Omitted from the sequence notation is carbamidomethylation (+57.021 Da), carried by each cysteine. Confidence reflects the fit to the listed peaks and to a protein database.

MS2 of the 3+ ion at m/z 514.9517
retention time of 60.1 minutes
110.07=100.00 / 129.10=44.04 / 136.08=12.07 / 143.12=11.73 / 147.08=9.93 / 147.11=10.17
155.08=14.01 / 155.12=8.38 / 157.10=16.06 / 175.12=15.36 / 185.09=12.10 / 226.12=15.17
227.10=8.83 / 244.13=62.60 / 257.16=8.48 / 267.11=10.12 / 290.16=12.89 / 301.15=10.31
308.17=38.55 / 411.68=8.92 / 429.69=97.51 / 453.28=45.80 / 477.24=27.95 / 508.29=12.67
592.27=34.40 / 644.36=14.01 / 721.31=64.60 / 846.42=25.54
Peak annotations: {"y1 +Q": 147.08, "y2 +P": 244.13, "y3 +G": 301.15, "b3 +KGA": 257.16, "b5 +PV": 453.28, "y2-H2O": 226.12, "y2-NH3": 227.10}
Candidate: KGAPVPGKPGAPGQGPQ (prob. 90%)
Mods: none
Molecular formula: C68H111N21O20
Monoisotopic mass: 1541.8314 Da
Precursor mass error: +1.2 ppm
Share of listed intensity explained: 21%
Backbone bonds with an ion: 5 of 16
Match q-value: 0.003
Source protein: Histone H2A.V (htz-1, Q27511)
Taxon: Caenorhabditis elegans
Precursor neutral mass: 1541.833 Da

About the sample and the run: The sample under study is from Caenorhabditis elegans. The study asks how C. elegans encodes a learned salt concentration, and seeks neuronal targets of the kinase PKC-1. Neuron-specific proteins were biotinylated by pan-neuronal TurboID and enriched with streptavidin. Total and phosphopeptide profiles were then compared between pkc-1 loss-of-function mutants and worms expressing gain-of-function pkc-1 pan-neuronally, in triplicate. Conditions of this sample: material: whole animals, neuronal proteins labelled by TurboID; genotype: pkc-1(nj3) loss of function; pan-neuronal TurboID; time: young adult; extract: streptavidin-enriched proteins, total peptides. Digestion enzyme: trypsin. Precursors were fragmented using HCD; instrument: Q Exactive HF.